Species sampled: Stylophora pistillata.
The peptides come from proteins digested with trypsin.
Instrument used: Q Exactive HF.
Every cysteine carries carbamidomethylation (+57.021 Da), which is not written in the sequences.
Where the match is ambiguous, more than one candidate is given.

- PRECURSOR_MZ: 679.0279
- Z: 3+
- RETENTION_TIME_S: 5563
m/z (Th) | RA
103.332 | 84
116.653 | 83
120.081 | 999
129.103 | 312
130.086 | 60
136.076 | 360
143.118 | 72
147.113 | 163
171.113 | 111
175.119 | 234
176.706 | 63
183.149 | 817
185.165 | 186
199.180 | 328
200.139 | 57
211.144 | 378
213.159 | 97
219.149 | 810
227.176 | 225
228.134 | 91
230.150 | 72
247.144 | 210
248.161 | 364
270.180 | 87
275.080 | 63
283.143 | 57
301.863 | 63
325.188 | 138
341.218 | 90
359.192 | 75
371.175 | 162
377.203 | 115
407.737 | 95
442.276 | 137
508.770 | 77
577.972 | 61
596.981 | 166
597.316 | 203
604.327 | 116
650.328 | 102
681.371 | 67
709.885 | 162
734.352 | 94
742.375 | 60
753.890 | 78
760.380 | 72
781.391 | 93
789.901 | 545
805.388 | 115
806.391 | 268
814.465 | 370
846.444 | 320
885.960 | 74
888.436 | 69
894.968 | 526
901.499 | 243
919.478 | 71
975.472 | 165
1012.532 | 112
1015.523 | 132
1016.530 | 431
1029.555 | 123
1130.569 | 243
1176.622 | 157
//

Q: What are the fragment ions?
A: 147.113 -> y1, 248.161 -> y2, 377.203 -> y3, 604.327 -> y5, 814.465 -> y7, 407.737 -> y7^2+, 901.499 -> y8, 1029.555 -> y9, 1176.622 -> y10, 681.371 -> y12^2+, 709.885 -> y13^2+, 789.901 -> y14^2+, 846.444 -> y15^2+, 894.968 -> y16^2+, 596.981 -> y16^3+, 247.144 -> b2, 129.103 -> y1-H2O, 130.086 -> y1-NH3, 230.150 -> y2-H2O, 359.192 -> y3-H2O, 1012.532 -> y9-NH3, 781.391 -> y14-NH3^2+, 219.149 -> a2, 183.149 -> internal-PL-CO, 200.139 -> internal-IN-CO, 211.144 -> internal-PL, 228.134 -> internal-IN, 275.080 -> internal-CGG, 325.188 -> internal-PIN, 341.218 -> internal-INI, 371.175 -> internal-PLC, 120.081 -> F immonium, 597.316 -> y16^3+ 13C

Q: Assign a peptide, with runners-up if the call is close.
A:
#1 VFPLCGGKFQSPINIETK, 99%